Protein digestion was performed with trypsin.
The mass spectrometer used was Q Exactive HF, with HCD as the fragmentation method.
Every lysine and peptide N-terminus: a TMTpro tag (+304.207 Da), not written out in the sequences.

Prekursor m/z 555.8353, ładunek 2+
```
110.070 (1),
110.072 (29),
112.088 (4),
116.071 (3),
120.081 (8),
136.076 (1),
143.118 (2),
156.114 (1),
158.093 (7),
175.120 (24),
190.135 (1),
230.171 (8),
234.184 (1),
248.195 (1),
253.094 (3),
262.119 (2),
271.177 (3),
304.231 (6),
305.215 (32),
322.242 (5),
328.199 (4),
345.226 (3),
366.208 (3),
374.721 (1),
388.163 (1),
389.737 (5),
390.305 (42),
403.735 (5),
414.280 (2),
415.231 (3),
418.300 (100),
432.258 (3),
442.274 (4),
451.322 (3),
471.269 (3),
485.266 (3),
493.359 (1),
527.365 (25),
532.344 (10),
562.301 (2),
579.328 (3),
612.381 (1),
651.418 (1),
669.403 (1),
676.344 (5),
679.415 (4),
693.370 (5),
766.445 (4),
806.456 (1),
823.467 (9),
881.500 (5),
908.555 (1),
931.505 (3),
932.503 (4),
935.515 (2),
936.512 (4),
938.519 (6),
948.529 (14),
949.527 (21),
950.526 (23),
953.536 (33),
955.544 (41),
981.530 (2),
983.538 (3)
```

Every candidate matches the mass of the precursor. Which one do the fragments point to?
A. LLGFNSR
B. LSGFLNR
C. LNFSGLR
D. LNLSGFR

Selected: C, LNFSGLR. b and y ion matches: 3 for A, 3 for B, 10 for C and 5 for D.

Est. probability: 99%
Fragment matches:
112.088	R-NH3 immonium
120.081	F immonium
158.093	y1-NH3
175.120	y1
262.119	int(NF)
271.177	y2-NH3
305.215	intact tag
328.199	y3-NH3
345.226	y3
390.305	a1
415.231	y4-NH3
418.300	b1
432.258	y4
532.344	b2
562.301	y5-NH3
579.328	y5
651.418	a3
676.344	y6-NH3
679.415	b3
693.370	y6
766.445	b4
823.467	b5